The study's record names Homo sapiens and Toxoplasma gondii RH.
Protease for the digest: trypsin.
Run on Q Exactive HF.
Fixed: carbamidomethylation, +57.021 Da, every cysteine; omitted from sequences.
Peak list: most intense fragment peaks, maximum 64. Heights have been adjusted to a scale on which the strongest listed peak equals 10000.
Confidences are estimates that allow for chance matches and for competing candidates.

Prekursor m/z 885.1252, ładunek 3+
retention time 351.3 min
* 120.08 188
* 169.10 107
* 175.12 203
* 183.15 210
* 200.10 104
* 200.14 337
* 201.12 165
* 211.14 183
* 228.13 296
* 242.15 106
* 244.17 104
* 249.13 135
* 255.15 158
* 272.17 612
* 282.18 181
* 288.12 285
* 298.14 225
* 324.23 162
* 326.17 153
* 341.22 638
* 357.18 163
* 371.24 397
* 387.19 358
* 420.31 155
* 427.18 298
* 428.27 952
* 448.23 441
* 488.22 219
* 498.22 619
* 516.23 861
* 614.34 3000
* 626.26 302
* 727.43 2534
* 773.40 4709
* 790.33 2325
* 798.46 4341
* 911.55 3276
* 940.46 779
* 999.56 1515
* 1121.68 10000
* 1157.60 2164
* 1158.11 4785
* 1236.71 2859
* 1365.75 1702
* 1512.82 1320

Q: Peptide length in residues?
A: Length: 24 residues.

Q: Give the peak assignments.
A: imm F at 120.08, internal PA at 169.10, y1 at 175.12, internal PL-CO at 183.15, internal VQ-CO at 200.14, a2 at 201.12, internal PL at 211.14, internal VQ at 228.13, y2-NH3 at 255.15, y2 at 272.17, internal SEA at 288.12, b3-H2O at 298.14, internal PLL at 324.23, internal DPL at 326.17, y3 at 371.24, internal VSEA at 387.19, b4-H2O at 427.18, y4 at 428.27, b5-H2O at 498.22, b5 at 516.23, y5 at 614.34, y6 at 727.43, y7 at 798.46, y8 at 911.55, y10 at 1121.68, y11 at 1236.71, y12 at 1365.75, y13 at 1512.82

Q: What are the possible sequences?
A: EVSEAVQPAETFEDPLLALWGVPR, almost certain